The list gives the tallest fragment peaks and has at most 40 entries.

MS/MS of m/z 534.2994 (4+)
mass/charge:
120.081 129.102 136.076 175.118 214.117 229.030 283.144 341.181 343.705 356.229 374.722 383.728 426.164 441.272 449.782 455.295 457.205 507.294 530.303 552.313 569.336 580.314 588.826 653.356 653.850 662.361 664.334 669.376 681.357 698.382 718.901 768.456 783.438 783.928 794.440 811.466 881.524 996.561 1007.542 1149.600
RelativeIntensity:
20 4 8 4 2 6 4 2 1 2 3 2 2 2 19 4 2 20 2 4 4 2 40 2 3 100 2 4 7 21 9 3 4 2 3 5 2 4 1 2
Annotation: y1 +R at 175.118, y4 +QIN at 530.303, y5(2+) +R at 343.705, y7(2+) +LV at 449.782, y8(2+) +D at 507.294, y9(2+) +Y at 588.826, y10(2+) +F at 662.361, y11(2+) +I at 718.901, b3 +KIN at 356.229, b4 +V at 455.295, b5 +N at 569.336, b6 +E at 698.382, b7 +I at 811.466, y7-NH3 at 881.524, y7-NH3(2+) at 441.272, y8-NH3 at 996.561, y9-NH3(2+) at 580.314, y10-H2O(2+) at 653.356, y10-NH3(2+) at 653.850, b5-NH3 at 552.313, b6-NH3 at 681.357, b6-NH3(2+) at 341.181, b7-NH3 at 794.440, internal NV at 214.117, internal FYD at 426.164, internal NVNE at 457.205, F immonium at 120.081, Y immonium at 136.076
Best candidate: KINVNEIFYDLVRQINR - firm
Molecular formula: C96H156N28O27; Mass error: -0.5 ppm; Intensity explained: 89%; Bonds covered: 11 of 16; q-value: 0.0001

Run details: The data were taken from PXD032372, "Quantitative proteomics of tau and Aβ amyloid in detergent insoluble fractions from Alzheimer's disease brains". The sample comes from Homo sapiens. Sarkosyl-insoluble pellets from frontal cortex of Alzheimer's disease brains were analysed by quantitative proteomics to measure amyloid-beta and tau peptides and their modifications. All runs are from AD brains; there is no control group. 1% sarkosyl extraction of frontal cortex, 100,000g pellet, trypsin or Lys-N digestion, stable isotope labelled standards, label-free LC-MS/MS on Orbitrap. Experimental condition: material: frontal cortex; clinical group: Alzheimer's disease. Digestion of the proteins employed Lys-N. Acquisition details: instrument Orbitrap Eclipse, fragmentation HCD.